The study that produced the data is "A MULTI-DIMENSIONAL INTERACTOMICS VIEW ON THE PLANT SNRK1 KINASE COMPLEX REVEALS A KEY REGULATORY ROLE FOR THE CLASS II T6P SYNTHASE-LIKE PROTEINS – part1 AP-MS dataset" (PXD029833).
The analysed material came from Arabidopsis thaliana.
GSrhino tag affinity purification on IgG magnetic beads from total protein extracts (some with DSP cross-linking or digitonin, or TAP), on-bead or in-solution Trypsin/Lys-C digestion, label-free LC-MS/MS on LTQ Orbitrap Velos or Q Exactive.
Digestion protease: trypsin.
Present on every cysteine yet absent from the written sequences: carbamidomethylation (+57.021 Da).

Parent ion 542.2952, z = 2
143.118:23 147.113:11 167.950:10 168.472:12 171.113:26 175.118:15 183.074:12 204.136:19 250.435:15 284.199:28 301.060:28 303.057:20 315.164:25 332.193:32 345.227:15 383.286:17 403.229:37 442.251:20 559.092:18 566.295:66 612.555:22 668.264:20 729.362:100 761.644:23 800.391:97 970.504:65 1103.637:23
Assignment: LGLAYYAQGK
Probability correct: 99%
Not ruled out: nothing close
Molecular formula: C51H78N12O14
Theoretical neutral mass: 1082.5760 Da
Order taken from the database: none
Assigned peaks:
ion	m/z
y1	147.11
y2	204.14
y3	332.19
y4	403.23
y5	566.30
y6	729.36
y7	800.39
y9	970.50
b2	171.11
b3	284.20
y3-NH3	315.16
a2	143.12